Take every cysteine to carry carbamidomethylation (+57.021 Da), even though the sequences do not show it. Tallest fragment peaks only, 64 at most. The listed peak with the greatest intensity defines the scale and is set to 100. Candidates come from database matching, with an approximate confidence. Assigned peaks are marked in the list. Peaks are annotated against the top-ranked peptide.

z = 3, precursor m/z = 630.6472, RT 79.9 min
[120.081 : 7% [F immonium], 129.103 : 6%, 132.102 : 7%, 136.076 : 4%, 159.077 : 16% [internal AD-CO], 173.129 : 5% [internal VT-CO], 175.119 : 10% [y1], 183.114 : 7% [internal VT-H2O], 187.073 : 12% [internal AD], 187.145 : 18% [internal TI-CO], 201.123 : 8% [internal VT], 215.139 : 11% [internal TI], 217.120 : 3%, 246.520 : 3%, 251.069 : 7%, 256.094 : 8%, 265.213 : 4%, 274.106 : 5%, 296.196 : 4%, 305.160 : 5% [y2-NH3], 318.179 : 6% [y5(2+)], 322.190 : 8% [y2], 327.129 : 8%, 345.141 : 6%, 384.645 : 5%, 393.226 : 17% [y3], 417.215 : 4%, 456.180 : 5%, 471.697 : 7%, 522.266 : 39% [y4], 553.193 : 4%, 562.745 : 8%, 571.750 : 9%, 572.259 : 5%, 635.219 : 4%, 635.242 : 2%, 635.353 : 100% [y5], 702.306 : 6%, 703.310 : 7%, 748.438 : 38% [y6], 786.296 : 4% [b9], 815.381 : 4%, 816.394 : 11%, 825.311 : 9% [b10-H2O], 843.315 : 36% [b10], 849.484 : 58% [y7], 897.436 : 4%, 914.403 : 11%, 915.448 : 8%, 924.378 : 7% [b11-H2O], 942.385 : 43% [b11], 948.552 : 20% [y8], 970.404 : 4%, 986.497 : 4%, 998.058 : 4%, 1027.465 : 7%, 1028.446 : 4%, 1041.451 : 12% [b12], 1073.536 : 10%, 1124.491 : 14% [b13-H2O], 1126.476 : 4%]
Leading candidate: APGADDDGSGVVTILEAFR (99%)
Chemical formula: C81H128N22O30; Monoisotopic mass: 1888.9167 Da; Precursor error: +1.6 ppm; Share of listed intensity explained: 71%; Cleavages seen: 10 of 18; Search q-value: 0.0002; Organism: Aspergillus oryzae; Observed mass: 1888.920 Da; Residues whose order the peaks leave open: A1-S9

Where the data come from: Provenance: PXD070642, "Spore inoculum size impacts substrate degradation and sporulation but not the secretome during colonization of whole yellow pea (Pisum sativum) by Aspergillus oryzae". Species listed for the study: Lathyrus oleraceus and Aspergillus oryzae RIB40. Conditions of this sample: material: aqueous extract of colonized pea; time: 7 days; medium: whole yellow pea (solid-state fermentation). Proteins were digested with trypsin. MS used: Orbitrap Exploris 480.